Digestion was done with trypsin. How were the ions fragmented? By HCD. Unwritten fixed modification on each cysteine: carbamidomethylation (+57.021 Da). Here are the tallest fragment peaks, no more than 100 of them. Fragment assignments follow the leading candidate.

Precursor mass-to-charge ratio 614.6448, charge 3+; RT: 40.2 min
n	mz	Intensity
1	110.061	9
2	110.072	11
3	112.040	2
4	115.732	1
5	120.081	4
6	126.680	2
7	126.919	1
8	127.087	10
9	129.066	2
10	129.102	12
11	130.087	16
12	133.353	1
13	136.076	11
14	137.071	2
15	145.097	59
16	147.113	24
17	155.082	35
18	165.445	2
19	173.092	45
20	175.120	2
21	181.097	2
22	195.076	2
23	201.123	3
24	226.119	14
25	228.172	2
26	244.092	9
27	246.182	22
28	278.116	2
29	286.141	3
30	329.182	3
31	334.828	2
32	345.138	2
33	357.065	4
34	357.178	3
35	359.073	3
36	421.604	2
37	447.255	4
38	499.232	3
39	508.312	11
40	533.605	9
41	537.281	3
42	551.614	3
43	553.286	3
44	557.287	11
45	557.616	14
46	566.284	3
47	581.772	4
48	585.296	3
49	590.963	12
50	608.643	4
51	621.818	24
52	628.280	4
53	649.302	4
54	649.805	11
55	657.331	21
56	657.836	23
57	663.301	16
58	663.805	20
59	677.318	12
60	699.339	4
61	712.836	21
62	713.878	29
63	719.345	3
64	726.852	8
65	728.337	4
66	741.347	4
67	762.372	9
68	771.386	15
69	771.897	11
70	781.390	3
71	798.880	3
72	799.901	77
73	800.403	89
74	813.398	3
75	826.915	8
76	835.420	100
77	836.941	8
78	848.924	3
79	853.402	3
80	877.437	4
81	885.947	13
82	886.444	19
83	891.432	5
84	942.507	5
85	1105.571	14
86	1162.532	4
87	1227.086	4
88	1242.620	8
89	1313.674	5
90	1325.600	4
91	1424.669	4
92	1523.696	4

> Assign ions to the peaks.
110.072 immonium H, 129.066 int(AG), 129.102 y1-H2O, 130.087 y1-NH3, 136.076 immonium Y, 145.097 a2, 147.113 y1, 155.082 b2-H2O, 173.092 b2, 226.119 b3-H2O, 228.172 y2-H2O, 244.092 int(AGD), 246.182 y2, 286.141 int(GDI), 345.138 int(TAGD), 357.178 int(AGDI), 508.312 y4, 533.605 y13³⁺, 553.286 y8²⁺, 557.287 y14³⁺, 557.616 y14³⁺ M+1, 590.963 y15³⁺, 608.643 precursor-H2O³⁺, 621.818 y9²⁺, 657.331 y10²⁺, 657.836 y10²⁺ M+1, 713.878 y11²⁺, 719.345 b8-H2O, 771.386 y12²⁺, 798.880 b14²⁺, 799.901 y13²⁺, 800.403 y13²⁺ M+1, 826.915 y14-NH3²⁺, 835.420 y14²⁺, 877.437 y15-NH3²⁺, 885.947 y15²⁺, 886.444 y15²⁺ M+1, 942.507 y7, 1105.571 y8, 1242.620 y9, 1313.674 y10

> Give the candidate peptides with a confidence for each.
ATAGDIAHYYRDYVVK
Estimated confidence: 99%